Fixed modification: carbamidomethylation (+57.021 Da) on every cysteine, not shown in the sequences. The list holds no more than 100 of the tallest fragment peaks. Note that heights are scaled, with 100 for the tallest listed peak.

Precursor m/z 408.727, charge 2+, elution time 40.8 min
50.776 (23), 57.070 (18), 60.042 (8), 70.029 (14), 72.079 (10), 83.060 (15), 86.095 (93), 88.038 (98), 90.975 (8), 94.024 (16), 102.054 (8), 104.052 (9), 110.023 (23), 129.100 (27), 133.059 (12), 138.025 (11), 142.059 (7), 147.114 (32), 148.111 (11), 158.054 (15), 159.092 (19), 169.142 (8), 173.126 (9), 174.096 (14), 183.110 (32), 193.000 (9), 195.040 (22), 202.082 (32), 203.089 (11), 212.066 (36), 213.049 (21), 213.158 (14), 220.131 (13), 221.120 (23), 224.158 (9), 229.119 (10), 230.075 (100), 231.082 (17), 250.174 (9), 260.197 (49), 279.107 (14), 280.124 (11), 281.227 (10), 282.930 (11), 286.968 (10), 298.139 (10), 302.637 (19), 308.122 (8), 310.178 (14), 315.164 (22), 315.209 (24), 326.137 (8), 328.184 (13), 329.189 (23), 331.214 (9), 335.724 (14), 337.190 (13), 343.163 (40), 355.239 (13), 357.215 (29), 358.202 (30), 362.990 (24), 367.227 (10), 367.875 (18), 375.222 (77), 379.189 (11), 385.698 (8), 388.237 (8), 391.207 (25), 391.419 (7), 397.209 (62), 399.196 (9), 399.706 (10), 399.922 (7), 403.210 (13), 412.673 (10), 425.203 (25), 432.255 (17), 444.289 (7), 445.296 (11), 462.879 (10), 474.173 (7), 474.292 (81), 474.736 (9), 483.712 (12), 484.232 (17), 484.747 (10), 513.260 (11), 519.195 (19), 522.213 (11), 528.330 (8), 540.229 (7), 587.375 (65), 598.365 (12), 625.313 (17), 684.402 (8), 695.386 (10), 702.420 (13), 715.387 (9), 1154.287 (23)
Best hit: DNLVDLK, probability 99%
Formula: C35H61N9O13
Share of listed intensity explained: 46%
Source protein: 2-oxoacid ferredoxin oxidoreductase (korB, I3R2X2)
Protein positions: 216-222
Taxon: Haloferax mediterranei
Fragment annotation:
147.11  y1+
260.20  y2+
375.22  y3+
474.29  y4+
587.38  y5+
230.08  b2+
343.16  b3+
357.22  y3-H2O+
358.20  y3-NH3+
684.40  y6-NH3+
212.07  b2-H2O+
213.05  b2-NH3+
326.14  b3-NH3+
425.20  b4-NH3+
540.23  b5-NH3+
88.04  a1+
202.08  a2+
315.16  a3+
213.16  internal LV
229.12  internal DL
328.18  internal LVD
72.08  imm V
86.10  imm L/I

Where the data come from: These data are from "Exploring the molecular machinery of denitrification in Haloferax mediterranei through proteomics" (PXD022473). The analysed material came from Haloferax mediterranei ATCC 33500. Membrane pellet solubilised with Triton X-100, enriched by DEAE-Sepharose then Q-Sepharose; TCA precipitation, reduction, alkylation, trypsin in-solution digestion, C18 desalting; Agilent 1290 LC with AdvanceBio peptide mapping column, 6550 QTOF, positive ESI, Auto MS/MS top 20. The proteins were cleaved with trypsin. Fragmentation mode: CID.